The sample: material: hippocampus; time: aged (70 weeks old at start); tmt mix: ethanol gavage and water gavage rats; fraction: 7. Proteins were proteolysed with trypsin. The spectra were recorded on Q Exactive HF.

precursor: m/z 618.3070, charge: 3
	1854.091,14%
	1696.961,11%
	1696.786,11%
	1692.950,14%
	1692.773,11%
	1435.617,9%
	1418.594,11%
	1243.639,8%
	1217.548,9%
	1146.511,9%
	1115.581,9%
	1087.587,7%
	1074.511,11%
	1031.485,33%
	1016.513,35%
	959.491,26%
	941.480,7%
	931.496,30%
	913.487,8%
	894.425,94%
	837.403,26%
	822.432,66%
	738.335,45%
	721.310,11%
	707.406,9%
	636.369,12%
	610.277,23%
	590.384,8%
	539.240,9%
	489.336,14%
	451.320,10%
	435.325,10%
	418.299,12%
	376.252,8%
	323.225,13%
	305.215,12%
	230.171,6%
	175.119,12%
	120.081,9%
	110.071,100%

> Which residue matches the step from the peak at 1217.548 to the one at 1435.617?
Observed 218.069, residue mass 218.069, matched to tryptophan (W) with dioxidation.

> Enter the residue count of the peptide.
A total of 13 residues.

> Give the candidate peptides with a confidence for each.
(+304.21)-LW(+31.99)ADHGVQAC(+57.02)FGR
Confidence: fairly high, 90%
Runners-up: none in contention

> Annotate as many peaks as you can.
110.071,immonium H
120.081,immonium F
175.119,y1
305.215,whole tag
418.299,b1
539.240,y4
610.277,y5
636.369,b2
707.406,b3
721.310,y6-NH3
738.335,y6
822.432,b4
837.403,y7
894.425,y8
931.496,a5
941.480,b5-H2O
959.491,b5
1016.513,b6
1031.485,y9
1087.587,a7
1115.581,b7
1146.511,y10
1217.548,y11
1243.639,b8
1418.594,y12-NH3
1435.617,y12

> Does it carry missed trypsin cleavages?
None.

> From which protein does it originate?
Guanine nucleotide-binding protein G(i) subunit alpha-2 (Gnai2, P04897), residues 131 to 143.

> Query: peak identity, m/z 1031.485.
m/z: 1031.485 | Ion: y9 | Description: the last 9 residues (HGVQACFGR), charge 1+